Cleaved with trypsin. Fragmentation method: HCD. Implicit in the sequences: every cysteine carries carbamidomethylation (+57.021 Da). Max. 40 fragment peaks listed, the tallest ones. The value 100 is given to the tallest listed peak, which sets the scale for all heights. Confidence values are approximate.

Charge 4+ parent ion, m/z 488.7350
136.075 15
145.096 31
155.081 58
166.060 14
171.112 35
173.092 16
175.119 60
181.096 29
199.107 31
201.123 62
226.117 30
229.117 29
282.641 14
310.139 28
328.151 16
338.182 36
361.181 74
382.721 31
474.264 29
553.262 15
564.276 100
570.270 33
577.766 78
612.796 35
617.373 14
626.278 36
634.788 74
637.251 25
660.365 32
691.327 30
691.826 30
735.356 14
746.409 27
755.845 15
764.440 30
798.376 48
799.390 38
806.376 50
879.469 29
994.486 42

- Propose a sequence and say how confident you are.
  * ATAPTELNCDDFKKGER (confidence 0.99)

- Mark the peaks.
  577.766 -> y9++; 634.788 -> y10++; 361.181 -> y3; 175.119 -> y1; 155.081 -> b2-H2O; 806.376 -> y13++; 994.486 -> y8; 626.278 -> y10-NH3++; 171.112 -> internal PT-CO; 570.270 -> y14+++; 145.096 -> a2; 199.107 -> internal PT; 382.721 -> y6++; 226.117 -> b3-H2O; 691.826 -> y11++ 13C; 764.440 -> y6; 691.327 -> y11++; 879.469 -> y7; 181.096 -> y3++; 310.139 -> internal PTE-H2O; 173.092 -> b2; 328.151 -> internal PTE; 553.262 -> b6-H2O; 755.845 -> y12++; 617.373 -> y5

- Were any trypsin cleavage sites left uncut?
  Cleavage did not occur after K13 and K14; the total is 2.

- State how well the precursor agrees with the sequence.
  Theory gives m/z 488.7349; the error is then +0.2 ppm.

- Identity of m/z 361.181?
  mz=361.181; ion=y3; description=the last 3 residues (GER), charge 1+

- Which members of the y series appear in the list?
  y1, y3, y5, y6, y7, y8, y9, y10, y11, y12, y13 and y14.